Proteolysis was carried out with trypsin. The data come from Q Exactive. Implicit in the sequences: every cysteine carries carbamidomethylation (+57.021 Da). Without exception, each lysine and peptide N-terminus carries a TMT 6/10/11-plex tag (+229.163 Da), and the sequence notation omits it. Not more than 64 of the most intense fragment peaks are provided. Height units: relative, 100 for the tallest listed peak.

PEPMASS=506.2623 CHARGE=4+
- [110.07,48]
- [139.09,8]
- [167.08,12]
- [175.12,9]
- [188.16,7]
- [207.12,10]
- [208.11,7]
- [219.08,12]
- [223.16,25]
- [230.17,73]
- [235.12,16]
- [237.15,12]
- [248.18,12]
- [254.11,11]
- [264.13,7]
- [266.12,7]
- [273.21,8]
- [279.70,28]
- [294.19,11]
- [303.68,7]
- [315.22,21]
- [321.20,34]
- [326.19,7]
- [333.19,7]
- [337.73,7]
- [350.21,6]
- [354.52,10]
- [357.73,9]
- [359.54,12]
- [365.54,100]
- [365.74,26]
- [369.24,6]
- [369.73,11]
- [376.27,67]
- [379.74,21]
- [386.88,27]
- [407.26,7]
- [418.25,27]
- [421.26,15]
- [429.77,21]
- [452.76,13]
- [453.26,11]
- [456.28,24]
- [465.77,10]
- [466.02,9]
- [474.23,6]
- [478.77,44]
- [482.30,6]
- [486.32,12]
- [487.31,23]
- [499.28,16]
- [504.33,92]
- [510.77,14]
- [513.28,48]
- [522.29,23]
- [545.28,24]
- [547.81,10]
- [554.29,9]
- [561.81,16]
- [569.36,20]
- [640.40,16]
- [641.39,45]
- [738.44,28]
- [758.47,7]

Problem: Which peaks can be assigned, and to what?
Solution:
  376.27 y1 +K
  504.33 y2 +Q
  641.39 y3 +H
  321.20 y3 2+
  738.44 y4 +P
  369.73 y4 2+
  418.25 y5 2+ +P
  237.15 b2 2+ +RS
  758.47 b5 +LAT
  379.74 b5 2+
  453.26 b6 2+ +M(+15.99)
  510.77 b7 2+ +D
  486.32 y2-H2O
  487.31 y2-NH3
  452.76 y6-H3PO4 2+
  456.28 b2-NH3
  569.36 b3-NH3
  640.40 b4-NH3
  545.28 b8-H3PO4 2+
  207.12 internal-PH-CO
  235.12 internal-PH
  266.12 internal-HQ
  110.07 immonium H
  230.17 tag ion

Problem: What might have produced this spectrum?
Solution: RSLATM(+15.99)DS(+79.97)PPHQK (0.99)